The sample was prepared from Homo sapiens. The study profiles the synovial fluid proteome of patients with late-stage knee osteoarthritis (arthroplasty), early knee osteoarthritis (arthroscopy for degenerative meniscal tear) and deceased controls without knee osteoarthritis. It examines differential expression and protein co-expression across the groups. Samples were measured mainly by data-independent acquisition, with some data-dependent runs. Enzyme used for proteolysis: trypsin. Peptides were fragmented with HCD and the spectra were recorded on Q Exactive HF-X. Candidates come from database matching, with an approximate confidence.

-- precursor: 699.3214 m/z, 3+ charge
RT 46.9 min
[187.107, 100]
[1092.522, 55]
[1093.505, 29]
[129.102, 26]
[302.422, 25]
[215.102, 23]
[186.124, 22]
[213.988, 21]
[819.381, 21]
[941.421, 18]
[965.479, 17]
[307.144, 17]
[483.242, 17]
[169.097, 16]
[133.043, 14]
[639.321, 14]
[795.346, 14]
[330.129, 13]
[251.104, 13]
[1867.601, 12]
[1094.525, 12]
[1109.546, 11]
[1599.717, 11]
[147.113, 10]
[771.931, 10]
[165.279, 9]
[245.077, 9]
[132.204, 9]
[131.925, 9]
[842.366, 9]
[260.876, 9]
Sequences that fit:
  DVDEC[Carbamidomethyl]SLK[Carbamidomethyl]PSIC[Carbamidomethyl]GTAVC[Carbamidomethyl]K, probability 0.40
Measured neutral mass: 2094.942 Da
Peak labels:
129.102: y1-H2O
133.043: C(cam) immonium
147.113: y1
187.107: a2
215.102: b2
245.077: internal DE
307.144: y2
330.129: b3
639.321: y11++
795.346: y7
819.381: y14++
941.421: y16++
1092.522: y10